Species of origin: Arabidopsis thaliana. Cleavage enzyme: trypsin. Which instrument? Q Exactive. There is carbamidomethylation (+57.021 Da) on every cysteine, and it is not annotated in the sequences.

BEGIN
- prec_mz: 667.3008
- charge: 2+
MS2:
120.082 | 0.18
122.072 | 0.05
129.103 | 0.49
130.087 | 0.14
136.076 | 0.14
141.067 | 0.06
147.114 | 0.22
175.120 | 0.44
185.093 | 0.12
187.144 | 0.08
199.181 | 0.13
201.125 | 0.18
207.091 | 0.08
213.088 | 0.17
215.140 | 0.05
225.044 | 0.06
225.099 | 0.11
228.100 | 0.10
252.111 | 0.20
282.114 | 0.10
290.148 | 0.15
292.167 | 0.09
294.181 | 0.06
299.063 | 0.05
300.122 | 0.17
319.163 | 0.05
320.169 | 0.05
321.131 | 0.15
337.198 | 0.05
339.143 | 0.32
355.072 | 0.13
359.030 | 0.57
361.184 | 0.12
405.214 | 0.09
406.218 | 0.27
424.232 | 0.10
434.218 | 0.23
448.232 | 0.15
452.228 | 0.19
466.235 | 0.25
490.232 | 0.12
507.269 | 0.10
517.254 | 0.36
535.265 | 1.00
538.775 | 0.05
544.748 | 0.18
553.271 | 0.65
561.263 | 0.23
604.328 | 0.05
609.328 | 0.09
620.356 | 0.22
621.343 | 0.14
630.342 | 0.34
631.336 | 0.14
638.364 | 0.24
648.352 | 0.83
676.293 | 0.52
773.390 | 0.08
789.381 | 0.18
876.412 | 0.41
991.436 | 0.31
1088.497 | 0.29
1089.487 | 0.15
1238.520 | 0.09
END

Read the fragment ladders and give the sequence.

The neutral mass is 1332.587 Da for the 2+ precursor at m/z 667.3008.

y ions, from the C-terminus, starting at water plus a proton (19.018):
y1 175.120: +156.102 = R
y2 290.148: +115.028 = D
y4 490.232: +200.084 = a gap, perhaps A + E
y5 561.263: +71.031 = A
y6 676.293: +115.030 = D
y7 789.381: +113.088 = L/I
y8 876.412: +87.031 = S
y9 991.436: +115.024 = D
y10 1088.497: +97.061 = P
Delta (MH+ - last y): 245.10 = a gap, perhaps M + N

So far the sequence reads [245.10 Da]PDSLDA[200.084 Da]DR, with masses in place of the unread parts. Read L as L or I.

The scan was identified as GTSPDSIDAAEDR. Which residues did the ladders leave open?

GTS weighs 245.101, for the gap of 245.10.
AE weighs 200.080, for the gap of 200.084.
Calculated mass 1332.579 Da; observed 1332.587 Da.

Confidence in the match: almost certain
Explained peaks:
141.067 → b2-H2O
175.120 → y1
228.100 → b3-H2O
290.148 → y2
300.122 → int SPD
490.232 → y4
544.748 → y10²⁺
561.263 → y5
676.293 → y6
789.381 → y7
876.412 → y8
991.436 → y9
1088.497 → y10